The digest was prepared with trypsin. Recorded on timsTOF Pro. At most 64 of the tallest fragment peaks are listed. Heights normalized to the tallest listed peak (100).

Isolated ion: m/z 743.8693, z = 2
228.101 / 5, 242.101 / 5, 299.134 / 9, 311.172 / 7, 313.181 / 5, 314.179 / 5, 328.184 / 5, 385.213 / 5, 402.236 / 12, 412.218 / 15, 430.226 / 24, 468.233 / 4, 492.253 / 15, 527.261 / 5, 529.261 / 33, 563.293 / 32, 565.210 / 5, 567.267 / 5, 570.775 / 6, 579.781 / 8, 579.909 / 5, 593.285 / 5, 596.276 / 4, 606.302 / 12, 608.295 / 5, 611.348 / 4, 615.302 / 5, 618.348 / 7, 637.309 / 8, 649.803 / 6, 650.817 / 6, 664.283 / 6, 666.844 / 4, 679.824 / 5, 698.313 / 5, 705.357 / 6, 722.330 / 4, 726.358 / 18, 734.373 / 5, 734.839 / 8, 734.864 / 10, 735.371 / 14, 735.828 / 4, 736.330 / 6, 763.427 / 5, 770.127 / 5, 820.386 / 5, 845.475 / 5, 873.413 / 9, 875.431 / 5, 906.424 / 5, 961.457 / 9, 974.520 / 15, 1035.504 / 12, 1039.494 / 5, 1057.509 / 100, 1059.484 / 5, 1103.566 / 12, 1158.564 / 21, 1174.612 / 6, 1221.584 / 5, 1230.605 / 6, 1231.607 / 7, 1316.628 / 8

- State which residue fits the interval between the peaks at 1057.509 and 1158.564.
  Difference 101.055, in line with threonine (T) (residue mass 101.048).

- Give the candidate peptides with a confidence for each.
    GISATPSFYAPYGR: 99%

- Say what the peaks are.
  y9 at 1057.509, y9^2+ at 529.261, y5 at 563.293, b5 at 430.226, y10 at 1158.564, y6 at 726.358, y4 at 492.253, b5-H2O at 412.218, precursor-H2O^2+ M+1 at 735.371, a5 at 402.236, y11-H2O^2+ at 606.302, precursor-H2O^2+ at 734.864, y7 at 873.413, y12 at 1316.628, y10^2+ at 579.781, b4-H2O at 311.172, y10-H2O^2+ at 570.775, y12-H2O^2+ at 649.803, y11^2+ at 615.302, y9-H2O at 1039.494, b9-H2O at 906.424

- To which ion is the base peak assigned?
  That's y9 at m/z 1057.509, in other words the last 9 residues (PSFYAPYGR), charge 1+.